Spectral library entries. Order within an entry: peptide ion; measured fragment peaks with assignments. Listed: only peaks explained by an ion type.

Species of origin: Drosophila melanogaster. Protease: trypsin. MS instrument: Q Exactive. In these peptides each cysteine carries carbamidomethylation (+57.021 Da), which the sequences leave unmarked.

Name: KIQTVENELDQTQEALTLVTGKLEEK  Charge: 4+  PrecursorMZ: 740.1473
215.139 (16) "int(LT)"
226.081 (15) "int(EN-H2O)"
229.118 (14) "int(VE)"
230.114 (15) "int(QT)"
244.092 (42) "int(EN)"
258.109 (11) "int(QE)"
258.143 (10) "y2-H2O"
276.155 (20) "y2"
357.176 (7) "int(NEL)"
359.155 (7) "int(TQE)"
370.245 (25) "b3"
430.190 (7) "int(TQEA)"
471.292 (7) "b4"
471.747 (20) "b8(2+)"
518.280 (14) "y4"
552.350 (12) "b5-H2O"
559.326 (13) "y10(2+)"
570.361 (31) "b5"
651.389 (16) "y12(2+)"
699.401 (35) "b6"
703.397 (24) "y6"
715.907 (21) "y13(2+)"
771.431 (20) "y14-NH3(2+)"
779.934 (24) "y14(2+)"
796.418 (16) "b7-NH3"
804.442 (60) "y7"
813.446 (46) "b7"
830.463 (43) "y15(2+)"
885.981 (26) "y16-NH3(2+)"
894.488 (19) "y16(2+)"
903.514 (46) "y8"
924.472 (12) "b8-H2O"
925.465 (34) "b8-NH3"
942.489 (100) "b8"
952.003 (39) "y17(2+)"
1008.546 (16) "y18(2+)"
1016.595 (41) "y9"
1055.566 (17) "b9"
1117.646 (52) "y10"
1170.595 (17) "b10"
1230.727 (37) "y11"
1301.768 (29) "y12"
Probability: 99%

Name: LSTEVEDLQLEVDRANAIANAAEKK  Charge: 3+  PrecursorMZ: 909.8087
201.123 (17) "b2"
203.102 (9) "int(TE-CO)"
213.086 (9) "int(TE-H2O)"
229.118 (6) "int(EV)"
231.097 (23) "int(TE)"
275.207 (15) "y2"
284.159 (22) "b3-H2O"
300.118 (9) "int(STE-H2O)"
312.153 (6) "int(TEV-H2O)"
318.128 (9) "int(STE)"
330.165 (8) "int(TEV)"
403.217 (5) "a4"
413.202 (17) "b4-H2O"
417.197 (12) "int(STEV)"
431.212 (15) "b4"
475.288 (6) "y4"
502.286 (5) "a5"
512.273 (6) "b5-H2O"
530.280 (7) "b5"
546.322 (5) "y5"
628.856 (7) "y12(2+)"
660.363 (5) "y6"
686.365 (5) "y13(2+)"
731.404 (12) "y7"
735.902 (9) "y14(2+)"
774.344 (6) "b7"
800.423 (18) "y15(2+)"
844.484 (6) "y8"
856.965 (27) "y16(2+)"
911.984 (5) "y17-H2O(2+)"
912.487 (12) "y17-NH3(2+)"
920.994 (32) "y17(2+)"
977.537 (28) "y18(2+)"
1026.532 (8) "y19-NH3(2+)"
1035.051 (42) "y19(2+)"
1090.568 (12) "y20-H2O(2+)"
1099.572 (100) "y20(2+)"
1149.105 (56) "y21(2+)"
1204.625 (5) "y22-H2O(2+)"
1205.123 (9) "y22-NH3(2+)"
1213.632 (24) "y22(2+)"
1255.644 (5) "y23-NH3(2+)"
1256.694 (5) "y12"
1264.159 (19) "y23(2+)"
1307.676 (20) "y24(2+)"
1794.890 (5) "b16-H2O"
Probability: 99%

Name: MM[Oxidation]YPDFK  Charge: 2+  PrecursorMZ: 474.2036
70.066 (85) "imm(P)"
84.081 (44) "imm(K-NH3)"
88.039 (18) "imm(D)"
101.107 (5) "imm(K)"
104.053 (89) "imm(M)"
120.080 (43) "imm(F)"
129.102 (84) "y1-H2O"
130.086 (20) "y1-NH3"
136.075 (22) "imm(Y)"
147.112 (55) "y1"
215.084 (29) "b2-CH4SO"
276.170 (10) "y2-H2O"
279.083 (53) "b2"
294.180 (100) "y2"
360.154 (5) "int(PDF)"
376.150 (29) "int(YPD)"
409.207 (15) "y3"
442.145 (11) "b3"
442.201 (8) "precursor-CH4SO(2+)"
506.259 (55) "y4"
669.324 (34) "y5"
816.355 (15) "y6"
Probability: 95%

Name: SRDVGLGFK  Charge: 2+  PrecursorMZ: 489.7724
72.081 (8) "imm(V)"
84.081 (59) "imm(K-NH3)"
86.097 (50) "imm(L/I)"
101.108 (5) "imm(K)"
120.081 (100) "imm(F)"
129.102 (84) "y1-H2O"
130.086 (59) "y1-NH3"
147.113 (93) "y1"
227.113 (12) "b2-NH3"
244.141 (4) "b2"
276.171 (5) "y2-H2O"
294.180 (26) "y2"
351.202 (21) "y3"
359.168 (14) "b3"
430.239 (2) "a4"
458.239 (5) "b4"
464.283 (2) "y4"
480.767 (14) "precursor-H2O(2+)"
481.258 (9) "precursor-NH3(2+)"
515.258 (14) "b5"
521.304 (7) "y5"
600.349 (14) "a6"
620.376 (6) "y6"
628.341 (19) "b6"
657.368 (11) "a7"
685.362 (70) "b7"
735.397 (7) "y7"
804.435 (39) "a8"
832.430 (27) "b8"
Probability: 99%